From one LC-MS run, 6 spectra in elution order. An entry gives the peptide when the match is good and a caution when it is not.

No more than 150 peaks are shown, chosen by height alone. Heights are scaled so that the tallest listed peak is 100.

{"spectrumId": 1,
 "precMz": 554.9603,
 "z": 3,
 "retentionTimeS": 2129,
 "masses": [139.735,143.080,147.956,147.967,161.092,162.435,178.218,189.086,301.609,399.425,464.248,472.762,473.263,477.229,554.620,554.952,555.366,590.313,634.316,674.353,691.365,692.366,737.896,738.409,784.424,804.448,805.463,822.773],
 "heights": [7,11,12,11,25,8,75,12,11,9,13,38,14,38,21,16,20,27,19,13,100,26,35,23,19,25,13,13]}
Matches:
1) STGKENK(+114.04)ITITNDK [possible]
2) STGK(+114.04)ENKITITNDK [unlikely]
What each peak is (first sequence): 691.365 [y6]; 477.229 [y4]; 737.896 [y12^2]; 590.313 [y5]; 692.366 [y6 isotope]; 161.092 [a2]; 804.448 [y7]; 189.086 [b2]

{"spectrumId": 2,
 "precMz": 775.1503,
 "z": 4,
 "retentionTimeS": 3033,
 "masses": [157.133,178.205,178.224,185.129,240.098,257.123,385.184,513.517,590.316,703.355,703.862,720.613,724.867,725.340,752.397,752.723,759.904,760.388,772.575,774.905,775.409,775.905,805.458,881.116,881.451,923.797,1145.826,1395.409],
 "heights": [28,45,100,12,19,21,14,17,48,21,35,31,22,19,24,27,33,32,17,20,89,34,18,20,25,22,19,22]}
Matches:
1) ALQQQQQQQQQK(+114.04)LSGWGNVSKPSGTTK [possible]
What each peak is: 590.316 [y6]; 703.862 [y14^2 isotope]; 759.904 [y15^2]; 157.133 [a2]; 703.355 [y14^2]; 385.184 [int(QQQ)]; 185.129 [b2]

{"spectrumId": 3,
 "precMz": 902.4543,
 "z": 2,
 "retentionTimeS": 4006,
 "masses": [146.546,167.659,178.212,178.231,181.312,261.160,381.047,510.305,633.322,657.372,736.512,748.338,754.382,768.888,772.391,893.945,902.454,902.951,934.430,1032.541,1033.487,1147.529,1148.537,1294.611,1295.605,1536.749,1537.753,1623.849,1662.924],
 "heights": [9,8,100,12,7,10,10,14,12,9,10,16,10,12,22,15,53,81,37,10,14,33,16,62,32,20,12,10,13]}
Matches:
1) GPIK(+114.04)FNVWDTAGQEK [confident]
What each peak is: 902.951 [p^2 isotope]; 1294.611 [y11]; 902.454 [p^2]; 934.430 [y8]; 1147.529 [y10]; 1295.605 [y11 isotope]; 1536.749 [y12]; 1148.537 [y10 isotope]; 893.945 [p-NH3^2]; 510.305 [b4]; 1033.487 [y9]; 633.322 [y6]; 1537.753 [y12 isotope]; 754.382 [b6-NH3]; 657.372 [b5]

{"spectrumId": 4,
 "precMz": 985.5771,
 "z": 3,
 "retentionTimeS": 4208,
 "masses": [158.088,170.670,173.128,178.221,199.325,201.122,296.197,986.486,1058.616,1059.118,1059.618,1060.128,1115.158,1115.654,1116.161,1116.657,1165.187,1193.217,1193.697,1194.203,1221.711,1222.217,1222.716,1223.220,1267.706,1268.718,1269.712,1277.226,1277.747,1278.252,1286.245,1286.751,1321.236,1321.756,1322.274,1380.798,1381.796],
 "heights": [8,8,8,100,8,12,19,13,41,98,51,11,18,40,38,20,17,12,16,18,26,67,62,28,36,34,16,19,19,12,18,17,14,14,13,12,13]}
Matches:
1) VTIAQGGVLPNIQAVLLPKKTESHK(+114.04)AK [unlikely]
2) VTIAQGGVLPNIQAVLLPKK(+114.04)TESHKAK [unlikely]
3) VTIAQGGVLPNIQAVLLPK(+114.04)KTESHKAK [unlikely]
What each peak is (first sequence): 1059.118 [y18^2 isotope]; 1222.217 [y22^2 isotope]; 1222.716 [y22^2 2nd isotope]; 1059.618 [y18^2 2nd isotope]; 1058.616 [y18^2]; 1115.654 [y19^2 isotope]; 1116.161 [y19^2 2nd isotope]; 1267.706 [y10]; 1268.718 [y10 isotope]; 1223.220 [y22^2 3rd isotope]; 1221.711 [y22^2]; 1116.657 [y19^2 3rd isotope]; 1277.226 [y23-NH3^2]; 296.197 [b3-H2O]; 1115.158 [y19^2]; 1269.712 [y10 2nd isotope]; 1321.236 [y24^2]; 1381.796 [y11 isotope]; 201.122 [b2]; 1193.217 [y21^2]; 1380.798 [y11]; 1060.128 [y18^2 3rd isotope]; 173.128 [a2]

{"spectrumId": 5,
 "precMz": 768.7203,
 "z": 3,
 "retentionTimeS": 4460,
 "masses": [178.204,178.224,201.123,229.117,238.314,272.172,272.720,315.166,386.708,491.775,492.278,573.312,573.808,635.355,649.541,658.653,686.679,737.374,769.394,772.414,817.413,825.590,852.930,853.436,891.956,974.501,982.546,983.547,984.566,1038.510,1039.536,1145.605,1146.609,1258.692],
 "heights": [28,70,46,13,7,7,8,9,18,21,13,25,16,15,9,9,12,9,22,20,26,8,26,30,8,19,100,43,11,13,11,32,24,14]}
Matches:
1) DIEK(+114.04)AC(+57.02)QSIYPLHDVFVR [probable]
What each peak is: 982.546 [y8]; 201.123 [a2]; 983.547 [y8 isotope]; 1145.605 [y9]; 853.436 [y14^2 isotope]; 817.413 [y13^2]; 852.930 [y14^2]; 573.312 [y9^2]; 1146.609 [y9 isotope]; 491.775 [y8^2]; 772.414 [y6]; 386.708 [y6^2]; 573.808 [y9^2 isotope]; 635.355 [y5]; 1258.692 [y10]; 1038.510 [y16^2]; 229.117 [b2]; 492.278 [y8^2 isotope]

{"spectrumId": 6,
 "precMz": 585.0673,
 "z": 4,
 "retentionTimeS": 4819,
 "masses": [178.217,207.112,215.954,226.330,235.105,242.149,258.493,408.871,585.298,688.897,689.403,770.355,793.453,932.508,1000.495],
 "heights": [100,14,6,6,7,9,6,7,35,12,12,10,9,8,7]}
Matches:
1) AYIQENLELVEK(+114.04)GFSNLKK [possible]
2) AYIQENLELVEKGFSNLK(+114.04)K [unlikely]
What each peak is (first sequence): 207.112 [a2]; 689.403 [y11^2 isotope]; 688.897 [y11^2]; 793.453 [y7]; 235.105 [b2]

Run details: The biological source of the sample is Homo sapiens. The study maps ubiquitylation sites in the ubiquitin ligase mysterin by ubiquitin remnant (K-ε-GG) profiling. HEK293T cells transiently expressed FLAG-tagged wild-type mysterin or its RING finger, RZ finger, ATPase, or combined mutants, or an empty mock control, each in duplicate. Recorded for this sample: strain: HEK293T; material: cells; genotype: mysterin ATPase mutant (K2426A/K2775A) overexpression; extract: K-ε-GG ubiquitin remnant peptide enrichment. The digesting enzyme was trypsin. How were the spectra acquired? On Orbitrap Fusion Lumos, using HCD.